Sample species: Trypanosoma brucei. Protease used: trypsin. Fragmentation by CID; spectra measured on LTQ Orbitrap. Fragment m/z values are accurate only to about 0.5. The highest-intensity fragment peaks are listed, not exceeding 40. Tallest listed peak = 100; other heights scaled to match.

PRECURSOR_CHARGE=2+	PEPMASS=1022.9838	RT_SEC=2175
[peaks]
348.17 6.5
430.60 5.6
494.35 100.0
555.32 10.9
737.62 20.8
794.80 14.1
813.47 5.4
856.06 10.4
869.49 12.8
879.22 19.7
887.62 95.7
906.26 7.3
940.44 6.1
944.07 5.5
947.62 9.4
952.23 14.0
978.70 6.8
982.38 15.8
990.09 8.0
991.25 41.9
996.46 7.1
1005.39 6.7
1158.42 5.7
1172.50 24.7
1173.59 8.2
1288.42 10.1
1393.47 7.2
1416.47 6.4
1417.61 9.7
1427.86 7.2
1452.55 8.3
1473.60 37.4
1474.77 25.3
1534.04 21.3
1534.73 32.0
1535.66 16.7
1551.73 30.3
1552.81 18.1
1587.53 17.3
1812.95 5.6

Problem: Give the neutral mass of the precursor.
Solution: Taking the proton mass 1.00728 off the m/z and then multiplying by 2 gives 2043.953 Da.

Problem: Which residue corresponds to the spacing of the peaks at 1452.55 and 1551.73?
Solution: Gap of 99.18 observed, consistent with residue mass 99.07 for valine (V).

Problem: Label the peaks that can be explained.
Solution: 494.35 y4, 555.32 b5-NH3, 737.62 y13^2+, 794.80 y14^2+, 856.06 b8-NH3, 869.49 y7, 887.62 y15^2+, 944.07 y16^2+, 1158.42 b11-H2O, 1172.50 y10, 1173.59 y10 M+1, 1288.42 b12-NH3, 1416.47 y12, 1452.55 b13, 1473.60 y13, 1474.77 y13 M+1, 1534.73 b14-NH3, 1535.66 b14-NH3 M+1, 1551.73 b14, 1552.81 b14 M+1, 1587.53 y14

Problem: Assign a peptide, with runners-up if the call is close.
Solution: SAIWNGPM[Oxidation]GVFEM[Oxidation]VPYSK (confident, 99%)

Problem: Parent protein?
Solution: Phosphoglycerate kinase A (P08891), residues 423 to 440; number of other genes with the same peptide: 4.

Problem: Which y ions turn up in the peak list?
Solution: y4, y7, y10, y12, y13, y14, y15 and y16.